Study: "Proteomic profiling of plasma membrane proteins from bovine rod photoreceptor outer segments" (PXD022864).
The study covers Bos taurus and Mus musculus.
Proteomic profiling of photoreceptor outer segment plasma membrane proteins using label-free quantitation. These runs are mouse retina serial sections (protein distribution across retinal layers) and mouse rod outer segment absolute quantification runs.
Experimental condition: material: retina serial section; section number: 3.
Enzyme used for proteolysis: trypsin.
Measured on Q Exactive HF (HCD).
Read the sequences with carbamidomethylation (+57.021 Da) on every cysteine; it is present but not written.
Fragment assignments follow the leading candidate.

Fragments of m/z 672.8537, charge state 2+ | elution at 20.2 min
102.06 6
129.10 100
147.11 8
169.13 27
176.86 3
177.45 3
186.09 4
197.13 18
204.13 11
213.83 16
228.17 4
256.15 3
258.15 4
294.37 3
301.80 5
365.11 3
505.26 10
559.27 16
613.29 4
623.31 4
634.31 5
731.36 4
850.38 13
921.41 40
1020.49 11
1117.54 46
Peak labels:
| m/z | ion |
|---|---|
| 147.11 | y1 +K |
| 505.26 | y4 +TQE |
| 634.31 | y5 +E |
| 850.38 | y7 +SE |
| 921.41 | y8 +A |
| 1020.49 | y9 +V |
| 1117.54 | y10 +P |
| 559.27 | y10(2+) |
| 228.17 | b2 +VK |
| 129.10 | y1-H2O |
| 258.15 | y2-H2O |
| 169.13 | internal-PV-CO |
| 197.13 | internal-PV |
| 102.06 | immonium E |
Proposed sequence: VKPVASEETQEK
P(correct): 0.99
Mass error: -0.3 ppm; Matched intensity: 83%; Backbone bonds with an ion: 7 of 11; Protein match: S-arrestin (Sag, P20443); Protein positions: 257-268